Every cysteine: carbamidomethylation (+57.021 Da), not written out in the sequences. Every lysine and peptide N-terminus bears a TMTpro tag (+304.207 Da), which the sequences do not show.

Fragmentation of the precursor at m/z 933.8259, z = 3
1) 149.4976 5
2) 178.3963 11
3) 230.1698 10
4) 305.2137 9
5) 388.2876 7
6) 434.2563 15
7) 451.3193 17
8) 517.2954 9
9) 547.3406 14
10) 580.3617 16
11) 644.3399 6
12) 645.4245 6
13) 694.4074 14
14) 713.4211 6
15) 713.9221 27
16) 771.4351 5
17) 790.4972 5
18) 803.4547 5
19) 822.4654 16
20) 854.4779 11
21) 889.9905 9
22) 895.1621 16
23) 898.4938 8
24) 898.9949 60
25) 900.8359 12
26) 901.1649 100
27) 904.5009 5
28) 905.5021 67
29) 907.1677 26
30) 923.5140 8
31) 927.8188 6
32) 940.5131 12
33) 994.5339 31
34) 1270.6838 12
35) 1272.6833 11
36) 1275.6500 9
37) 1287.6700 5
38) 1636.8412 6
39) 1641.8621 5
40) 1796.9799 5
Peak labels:
m/z 305.2137: whole tag
m/z 434.2563: b1
m/z 451.3193: y1
m/z 547.3406: b2
m/z 580.3617: y2
m/z 694.4074: b3
m/z 713.9221: y7^2
m/z 771.4351: y8^2
m/z 803.4547: int PGTDK
m/z 822.4654: b4
m/z 854.4779: b10-H3PO4^2
m/z 889.9905: y11-H2O^2
m/z 898.9949: y11^2
m/z 901.1649: parent-H3PO4^3
m/z 905.5021: b5-H3PO4
m/z 927.8188: parent-H2O^3
m/z 940.5131: y12-H3PO4^2
m/z 994.5339: y6
m/z 1275.6500: b9-H3PO4
m/z 1796.9799: y11
Likeliest peptide: ELFQT(ph)PGTDKPTTDEK - 85%; alternatively ELFQTPGT(ph)DKPTTDEK - 15%
Too few site-determining ions to place the modification firmly.
Modifications: phosphorylation on T5
Monoisotopic mass: 2798.4561 Da
Matched intensity: 72%
Protein's organism: Homo sapiens
Observed mass: 2798.456 Da

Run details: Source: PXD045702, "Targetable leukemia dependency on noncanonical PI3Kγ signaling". Taxonomy: Homo sapiens. Conditions of this sample: extract: phosphopeptide enrichment (Fe-NTA). The digestion used trypsin. Which instrument and fragmentation? Orbitrap Fusion Lumos and HCD.